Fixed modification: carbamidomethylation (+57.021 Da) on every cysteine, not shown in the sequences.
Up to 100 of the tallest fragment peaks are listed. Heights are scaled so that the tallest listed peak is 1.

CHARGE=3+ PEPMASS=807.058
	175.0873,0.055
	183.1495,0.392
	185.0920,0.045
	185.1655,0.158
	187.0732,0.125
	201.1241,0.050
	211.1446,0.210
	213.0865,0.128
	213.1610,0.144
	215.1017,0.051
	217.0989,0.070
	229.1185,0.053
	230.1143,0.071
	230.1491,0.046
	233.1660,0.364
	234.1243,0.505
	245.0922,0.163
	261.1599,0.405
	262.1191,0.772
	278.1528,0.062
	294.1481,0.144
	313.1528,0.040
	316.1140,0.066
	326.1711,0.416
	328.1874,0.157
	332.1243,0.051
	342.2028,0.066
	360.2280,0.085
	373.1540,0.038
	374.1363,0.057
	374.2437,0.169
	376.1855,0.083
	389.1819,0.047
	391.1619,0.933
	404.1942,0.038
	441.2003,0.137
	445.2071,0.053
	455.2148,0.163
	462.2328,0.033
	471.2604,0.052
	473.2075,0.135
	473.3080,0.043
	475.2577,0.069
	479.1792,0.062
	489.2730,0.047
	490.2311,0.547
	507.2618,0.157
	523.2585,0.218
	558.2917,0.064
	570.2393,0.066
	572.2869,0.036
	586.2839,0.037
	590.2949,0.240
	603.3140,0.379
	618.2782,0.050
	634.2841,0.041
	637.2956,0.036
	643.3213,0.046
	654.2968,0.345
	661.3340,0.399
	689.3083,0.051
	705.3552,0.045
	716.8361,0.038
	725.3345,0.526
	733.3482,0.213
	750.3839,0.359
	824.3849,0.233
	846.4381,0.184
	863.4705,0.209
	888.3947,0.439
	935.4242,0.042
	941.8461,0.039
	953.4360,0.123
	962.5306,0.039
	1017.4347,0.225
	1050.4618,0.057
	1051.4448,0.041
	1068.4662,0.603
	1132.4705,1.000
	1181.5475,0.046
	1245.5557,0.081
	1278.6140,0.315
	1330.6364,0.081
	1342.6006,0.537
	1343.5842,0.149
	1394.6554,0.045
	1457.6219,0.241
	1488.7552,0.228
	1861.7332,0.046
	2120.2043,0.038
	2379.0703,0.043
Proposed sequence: NFEVLFLVDPIDEYAMTQM[Oxidation]K (prob. 0.55); NFEVLFLVDPIDEYAM[Oxidation]TQMK (prob. 0.40)
Assignments for the first candidate:
183.15	int. PI-28
185.09	int. DP-28
185.17	int. VL-28
201.12	int. EV-28
211.14	int. PI
213.09	int. DP
213.16	int. VL
215.10	int. VD
229.12	int. EV
230.11	int. TQ
230.15	y(2)-64
233.17	int. LF-28
234.12	a(2)
245.09	b(2)-17
261.16	int. LF
262.12	b(2)
294.15	y(2)
326.17	int. DPI
328.19	int. LVD
342.20	int. EVL
360.23	int. VLF
373.15	b(3)-18
374.14	b(3)-17
374.24	int. LFL
376.19	int. FEV
391.16	b(3)
404.19	y(3)-18
441.20	int. DPID
455.21	int. PIDE
462.23	a(4)
473.21	b(4)-17
475.26	int. FLVD
479.18	int. DEYA
489.27	int. FEVL
490.23	b(4)
523.26	y(4)
586.28	b(5)-17
590.29	y(5)-64
603.31	b(5)
618.28	int. PIDEY
654.30	y(5)
661.33	y(6)-64
725.33	y(6)
733.35	b(6)-17
750.38	b(6)
846.44	b(7)-17
863.47	b(7)
888.39	y(7)
953.44	y(8)-64
962.53	b(8)
1017.43	y(8)
1068.47	y(9)-64
1132.47	y(9)
1181.55	y(10)-64
1245.56	y(10)
1278.61	y(11)-64
1342.60	y(11)
1457.62	y(12)

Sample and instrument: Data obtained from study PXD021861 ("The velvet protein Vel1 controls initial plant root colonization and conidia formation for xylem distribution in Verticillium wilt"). Sample species: Verticillium dahliae JR2. Conditions of this sample: strain: JR2; material: mycelium; medium: potato dextrose medium; time: 72 h growth; extract: GFP-Trap affinity pull-down. Protein digestion was performed with trypsin. Recorded on Q Exactive HF. The peak lists were processed by MaxQuant, which moves fragments of known charge to their 1+ m/z.